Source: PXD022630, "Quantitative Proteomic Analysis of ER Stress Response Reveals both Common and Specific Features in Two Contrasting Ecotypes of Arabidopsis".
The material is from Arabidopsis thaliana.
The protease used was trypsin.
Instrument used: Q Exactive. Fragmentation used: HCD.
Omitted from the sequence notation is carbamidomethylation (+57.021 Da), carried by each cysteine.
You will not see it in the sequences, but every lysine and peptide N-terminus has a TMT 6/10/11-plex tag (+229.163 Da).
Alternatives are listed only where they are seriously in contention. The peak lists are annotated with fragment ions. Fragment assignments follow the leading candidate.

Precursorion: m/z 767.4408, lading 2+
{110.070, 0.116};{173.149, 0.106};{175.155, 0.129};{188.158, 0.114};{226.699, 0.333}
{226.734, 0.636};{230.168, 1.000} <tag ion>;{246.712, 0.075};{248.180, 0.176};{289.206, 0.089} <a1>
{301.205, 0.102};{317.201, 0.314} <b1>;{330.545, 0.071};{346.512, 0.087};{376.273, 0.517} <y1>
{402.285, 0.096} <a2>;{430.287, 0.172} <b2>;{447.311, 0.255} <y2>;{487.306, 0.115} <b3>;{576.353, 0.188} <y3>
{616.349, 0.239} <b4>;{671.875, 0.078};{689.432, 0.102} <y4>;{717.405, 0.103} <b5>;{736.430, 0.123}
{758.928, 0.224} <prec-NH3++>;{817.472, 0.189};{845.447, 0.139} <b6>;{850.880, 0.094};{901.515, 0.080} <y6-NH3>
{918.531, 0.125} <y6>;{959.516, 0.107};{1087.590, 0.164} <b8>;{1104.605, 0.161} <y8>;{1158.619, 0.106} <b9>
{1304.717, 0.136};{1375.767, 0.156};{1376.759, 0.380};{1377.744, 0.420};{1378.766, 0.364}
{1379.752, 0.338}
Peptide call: SIGETQLEAK
Match probability: 90%
Modified residues: only the fixed ones
Molecular formula: C61[13C]8H118N14[15N]2O22
Calculated mass: 1532.8816 Da
Intensity explained: 49%
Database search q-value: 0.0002